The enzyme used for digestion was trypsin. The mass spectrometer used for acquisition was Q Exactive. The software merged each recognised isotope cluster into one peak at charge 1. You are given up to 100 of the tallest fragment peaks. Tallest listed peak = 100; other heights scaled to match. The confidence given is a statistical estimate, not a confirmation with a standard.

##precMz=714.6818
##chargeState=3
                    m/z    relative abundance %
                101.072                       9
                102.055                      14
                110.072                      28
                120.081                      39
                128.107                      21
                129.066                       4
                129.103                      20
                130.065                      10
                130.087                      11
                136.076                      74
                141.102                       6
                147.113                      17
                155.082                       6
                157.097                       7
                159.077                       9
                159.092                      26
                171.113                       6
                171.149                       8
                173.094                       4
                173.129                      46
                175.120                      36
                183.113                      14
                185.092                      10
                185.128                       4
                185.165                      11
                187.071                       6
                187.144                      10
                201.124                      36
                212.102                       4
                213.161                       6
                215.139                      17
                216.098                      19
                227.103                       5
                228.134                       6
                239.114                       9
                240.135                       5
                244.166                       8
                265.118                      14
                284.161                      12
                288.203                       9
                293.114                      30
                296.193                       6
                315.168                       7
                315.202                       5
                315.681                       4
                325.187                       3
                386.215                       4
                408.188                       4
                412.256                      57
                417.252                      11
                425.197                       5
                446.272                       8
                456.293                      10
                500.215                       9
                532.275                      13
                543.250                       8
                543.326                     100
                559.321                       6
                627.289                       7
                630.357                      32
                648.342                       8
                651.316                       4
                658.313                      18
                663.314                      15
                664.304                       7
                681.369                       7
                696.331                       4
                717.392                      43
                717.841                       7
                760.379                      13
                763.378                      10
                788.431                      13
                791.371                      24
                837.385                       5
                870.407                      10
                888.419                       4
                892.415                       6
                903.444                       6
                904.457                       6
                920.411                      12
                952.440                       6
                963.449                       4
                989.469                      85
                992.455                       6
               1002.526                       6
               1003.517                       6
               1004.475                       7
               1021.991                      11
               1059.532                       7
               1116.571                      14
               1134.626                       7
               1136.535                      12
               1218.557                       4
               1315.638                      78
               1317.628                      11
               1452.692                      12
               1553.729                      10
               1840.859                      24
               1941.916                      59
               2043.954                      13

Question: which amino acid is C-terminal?
Arginine, R.

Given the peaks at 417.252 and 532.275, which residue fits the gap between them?
Between the peaks lies a gap of 115.023, matching aspartate (D), for which the residue mass is 115.027.

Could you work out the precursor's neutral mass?
2141.024 Da. Working: subtract the proton mass 1.00728 from the m/z, then multiply by 3.

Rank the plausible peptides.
{"VTTTWTHPGGIAEQMDLER": 0.99}

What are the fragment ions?
101.07: Imm-Q
102.06: Imm-E
110.07: Imm-H
159.09: Imm-W
173.13: a_2
175.12: y_1
183.11: b_2-H2O
201.12: b_2
212.10: int(PGG)
228.13: int(GGI)
284.16: b_3-H2O
325.19: int(PGGI)
417.25: y_3
425.20: int(WTH)
532.28: y_4
658.31: y_12(2+)
663.31: y_5
717.84: y_13-H2O(2+)
791.37: y_6
870.41: y_15(2+)
920.41: y_7
963.45: b_9-H2O
1021.99: y_18(2+)
1218.56: y_11
1315.64: y_12
1452.69: y_13
1553.73: y_14
1840.86: y_16
1941.92: y_17

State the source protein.
WW domain-containing protein (Tb08.5H5.350, Q57UK1), residues 392 to 410.